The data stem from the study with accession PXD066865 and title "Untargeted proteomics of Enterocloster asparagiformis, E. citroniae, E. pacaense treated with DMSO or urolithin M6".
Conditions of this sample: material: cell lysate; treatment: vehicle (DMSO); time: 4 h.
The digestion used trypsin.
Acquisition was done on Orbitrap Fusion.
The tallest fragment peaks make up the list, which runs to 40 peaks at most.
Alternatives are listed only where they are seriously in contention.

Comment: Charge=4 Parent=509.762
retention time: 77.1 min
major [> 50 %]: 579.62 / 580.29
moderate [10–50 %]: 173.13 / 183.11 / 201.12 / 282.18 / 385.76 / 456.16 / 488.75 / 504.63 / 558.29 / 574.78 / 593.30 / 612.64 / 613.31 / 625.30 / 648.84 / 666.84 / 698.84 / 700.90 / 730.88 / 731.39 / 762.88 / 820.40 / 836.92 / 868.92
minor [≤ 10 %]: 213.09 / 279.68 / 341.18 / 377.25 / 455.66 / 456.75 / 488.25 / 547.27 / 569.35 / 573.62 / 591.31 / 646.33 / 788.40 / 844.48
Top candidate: VTVPDKFTGDVM(ox)GDLNRR
Confidence in the match: 0.99
Modified residues: oxidation on M12
Monoisotopic mass: 2035.0157 Da
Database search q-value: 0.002
Neutral mass: 2035.019 Da
Fragment ions:
173.13: a2
183.11: b2-H2O
201.12: b2
213.09: internal-PD
279.68: y4²⁺
282.18: b3-H2O
341.18: internal-PDK
456.75: y8-CH4SO²⁺
488.25: internal-PDKF
488.75: y8²⁺
547.27: y14³⁺
574.78: y10²⁺
579.62: y15³⁺
593.30: y11-CH4SO²⁺
612.64: y16³⁺
625.30: y11²⁺
646.33: y17³⁺
666.84: y12-CH4SO²⁺
698.84: y12²⁺
730.88: y13-CH4SO²⁺
762.88: y13²⁺
788.40: y14-CH4SO²⁺
820.40: y14²⁺
836.92: y15-CH4SO²⁺
868.92: y15²⁺